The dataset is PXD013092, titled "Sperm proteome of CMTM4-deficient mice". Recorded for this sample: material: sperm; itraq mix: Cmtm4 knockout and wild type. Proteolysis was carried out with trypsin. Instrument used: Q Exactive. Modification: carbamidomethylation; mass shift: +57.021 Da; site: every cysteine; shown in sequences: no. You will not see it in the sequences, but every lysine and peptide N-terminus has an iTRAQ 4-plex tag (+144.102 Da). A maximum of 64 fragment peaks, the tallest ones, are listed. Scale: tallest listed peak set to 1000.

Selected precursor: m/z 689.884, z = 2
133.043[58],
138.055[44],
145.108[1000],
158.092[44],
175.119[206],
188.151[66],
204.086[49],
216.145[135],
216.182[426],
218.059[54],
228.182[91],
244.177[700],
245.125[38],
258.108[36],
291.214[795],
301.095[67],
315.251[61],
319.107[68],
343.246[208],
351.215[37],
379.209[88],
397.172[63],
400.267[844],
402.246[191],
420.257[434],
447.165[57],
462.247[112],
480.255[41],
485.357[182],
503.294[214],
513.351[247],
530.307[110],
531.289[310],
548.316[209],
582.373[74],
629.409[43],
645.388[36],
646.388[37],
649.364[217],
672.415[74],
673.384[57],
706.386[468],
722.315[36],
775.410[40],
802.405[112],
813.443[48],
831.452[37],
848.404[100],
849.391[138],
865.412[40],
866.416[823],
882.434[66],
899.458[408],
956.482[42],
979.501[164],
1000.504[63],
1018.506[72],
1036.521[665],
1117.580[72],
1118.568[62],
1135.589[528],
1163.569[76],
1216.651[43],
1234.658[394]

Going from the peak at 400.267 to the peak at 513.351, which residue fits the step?
Measured gap 113.084 versus residue mass 113.084: a match to leucine or isoleucine (L/I).

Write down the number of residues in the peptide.
Residue count: 10.

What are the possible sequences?
1) VVGICGTQEK (prob. 99%)

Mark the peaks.
133.043: immonium C(cam)
145.108: intact tag
216.182: a1
218.059: int CG
244.177: b1
258.108: int QE
291.214: y1
301.095: int CGT-H2O
315.251: a2
319.107: int CGT
343.246: b2
400.267: b3
402.246: y2-H2O
420.257: y2
447.165: int CGTQ
485.357: a4
513.351: b4
530.307: y3-H2O
531.289: y3-NH3
548.316: y3
645.388: a5
649.364: y4
673.384: b5
706.386: y5
813.443: b7-H2O
831.452: b7
848.404: y6-H2O
849.391: y6-NH3
866.416: y6
979.501: y7
1018.506: y8-H2O
1036.521: y8
1117.580: y9-H2O
1118.568: y9-NH3
1135.589: y9